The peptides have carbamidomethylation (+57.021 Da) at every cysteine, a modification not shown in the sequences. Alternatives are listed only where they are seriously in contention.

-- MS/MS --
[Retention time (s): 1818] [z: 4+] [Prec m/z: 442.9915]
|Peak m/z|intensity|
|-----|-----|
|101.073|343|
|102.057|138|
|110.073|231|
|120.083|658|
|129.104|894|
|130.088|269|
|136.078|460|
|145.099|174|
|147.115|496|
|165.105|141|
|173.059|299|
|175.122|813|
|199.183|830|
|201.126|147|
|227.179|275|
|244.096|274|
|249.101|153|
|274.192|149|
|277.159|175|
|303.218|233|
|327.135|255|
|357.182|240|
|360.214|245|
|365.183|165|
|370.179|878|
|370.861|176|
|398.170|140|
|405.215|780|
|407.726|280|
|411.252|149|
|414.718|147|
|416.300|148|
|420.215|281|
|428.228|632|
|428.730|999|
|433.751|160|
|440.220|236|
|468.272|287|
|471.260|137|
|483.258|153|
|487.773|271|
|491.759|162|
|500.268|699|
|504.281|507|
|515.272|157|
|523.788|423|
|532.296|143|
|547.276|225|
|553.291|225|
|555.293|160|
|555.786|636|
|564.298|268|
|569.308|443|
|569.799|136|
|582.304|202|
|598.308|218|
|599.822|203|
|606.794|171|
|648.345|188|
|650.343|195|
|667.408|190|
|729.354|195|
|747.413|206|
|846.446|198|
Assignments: [(175.122, "y(1) +R"), (303.218, "y(2) +K"), (416.300, "y(3) +I"), (667.408, "y(5) +NH"), (407.726, "y(6)^2 +M[Oxidation]"), (500.268, "y(8)^2 +NA"), (564.298, "y(9)^2 +Q"), (599.822, "y(10)^2 +A"), (650.343, "y(11)^2 +T"), (414.718, "y(15)^4"), (227.179, "b(2) +II"), (491.759, "y(8)-17^2"), (532.296, "y(9)-64^2"), (555.786, "y(9)-17^2"), (199.183, "a(2)"), (244.096, "internal DGA"), (357.182, "internal IDGA"), (101.073, "imm(Q)"), (110.073, "imm(H)")]
Interpretation: IIDGATAQNAM[Oxidation]NHIKR (prob. 99%)
Modifications: oxidation on M11 | Cleavages seen: 11 of 15 | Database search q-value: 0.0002 | Neutral mass: 1767.937 Da | Order not shown by the fragments: D3-A5, N9-A10, N12-H13

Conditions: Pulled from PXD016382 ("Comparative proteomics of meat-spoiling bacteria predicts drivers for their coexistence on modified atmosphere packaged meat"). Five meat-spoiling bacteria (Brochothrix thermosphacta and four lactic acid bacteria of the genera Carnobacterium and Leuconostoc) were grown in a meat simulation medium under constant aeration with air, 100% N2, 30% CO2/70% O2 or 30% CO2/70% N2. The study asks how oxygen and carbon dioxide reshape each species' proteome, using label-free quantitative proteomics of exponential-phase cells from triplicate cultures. The protein sample was treated with trypsin for digestion. Fragmentation: HCD; instrument: Q Exactive HF-X.